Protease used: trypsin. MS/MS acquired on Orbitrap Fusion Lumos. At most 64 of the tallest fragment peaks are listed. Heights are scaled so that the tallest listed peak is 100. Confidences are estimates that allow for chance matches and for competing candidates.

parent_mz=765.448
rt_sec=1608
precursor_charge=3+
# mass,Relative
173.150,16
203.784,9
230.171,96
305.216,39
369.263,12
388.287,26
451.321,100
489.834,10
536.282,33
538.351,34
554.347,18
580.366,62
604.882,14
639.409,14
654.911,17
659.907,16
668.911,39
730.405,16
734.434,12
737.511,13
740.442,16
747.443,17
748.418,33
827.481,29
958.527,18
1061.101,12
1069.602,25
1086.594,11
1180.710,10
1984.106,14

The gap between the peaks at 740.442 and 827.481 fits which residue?
A difference of 87.039 is observed; it matches serine (S), residue mass 87.032.

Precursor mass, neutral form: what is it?
The expression (m/z − 1.00728) × 3 evaluates to 2293.322 Da.

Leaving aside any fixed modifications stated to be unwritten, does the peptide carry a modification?
Affirmative: a TMTpro tag on the N-terminus, a TMTpro tag on K1 and a TMTpro tag on K12.

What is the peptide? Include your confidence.
1. (+304.21)-K(+304.21)LQETQMSTTSK(+304.21): 0.99

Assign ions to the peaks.
305.216 (tag ion), 369.263 (b1^2), 451.321 (y1), 489.834 (b3^2), 538.351 (y2), 554.347 (b4^2), 604.882 (b5^2), 639.409 (y3), 659.907 (b6-18^2), 668.911 (b6^2), 734.434 (b7^2), 737.511 (b1), 740.442 (y4), 827.481 (y5), 958.527 (y6), 1086.594 (y7)

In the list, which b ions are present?
b1, b3, b4, b5, b6 and b7.

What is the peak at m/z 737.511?
Ion b1 is the peak at m/z 737.511: the first residue (K), charge 1+.

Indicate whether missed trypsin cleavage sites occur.
Missed cleavages: 1; C-terminal to K1.